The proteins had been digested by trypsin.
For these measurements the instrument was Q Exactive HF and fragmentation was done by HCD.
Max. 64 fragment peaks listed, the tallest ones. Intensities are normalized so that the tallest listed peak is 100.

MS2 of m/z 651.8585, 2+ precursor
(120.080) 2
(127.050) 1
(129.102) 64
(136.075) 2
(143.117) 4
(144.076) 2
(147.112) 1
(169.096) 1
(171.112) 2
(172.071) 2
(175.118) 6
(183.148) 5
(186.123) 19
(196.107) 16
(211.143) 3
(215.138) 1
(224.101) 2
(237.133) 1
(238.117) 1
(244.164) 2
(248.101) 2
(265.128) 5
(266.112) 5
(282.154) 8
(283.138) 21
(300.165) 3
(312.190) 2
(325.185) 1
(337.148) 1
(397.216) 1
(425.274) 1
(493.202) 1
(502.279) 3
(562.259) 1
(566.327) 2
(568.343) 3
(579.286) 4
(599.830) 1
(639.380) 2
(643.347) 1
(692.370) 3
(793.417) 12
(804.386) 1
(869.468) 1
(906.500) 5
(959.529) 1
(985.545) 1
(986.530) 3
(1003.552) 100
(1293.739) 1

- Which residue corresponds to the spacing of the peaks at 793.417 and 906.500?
  The gap is 113.083, which matches leucine or isoleucine (L/I), residue mass 113.084.

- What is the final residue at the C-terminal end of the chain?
  Arginine, i.e. R.

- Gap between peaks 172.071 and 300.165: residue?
  The residue mass of lysine (K) is 128.095, which matches the gap of 128.094.

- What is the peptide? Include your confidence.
  * NGKPITIFQER 99%

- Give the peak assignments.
  175.118 [y1+ +R]; 579.286 [y4+ +FQE]; 692.370 [y5+ +I]; 793.417 [y6+ +T]; 906.500 [y7+ +I]; 1003.552 [y8+ +P]; 502.279 [y8++]; 566.327 [y9++ +K]; 172.071 [b2+ +NG]; 300.165 [b3+ +K]; 397.216 [b4+ +P]; 562.259 [y4-NH3+]; 985.545 [y8-H2O+]; 986.530 [y8-NH3+]; 282.154 [b3-H2O+]; 283.138 [b3-NH3+]; 144.076 [a2+]; 643.347 [prec-NH3++]; 183.148 [int(PI-CO)]; 186.123 [int(GK)]; 211.143 [int(PI)]; 215.138 [int(IT)]; 312.190 [int(PIT)]; 425.274 [int(PITI)]; 120.080 [imm. F]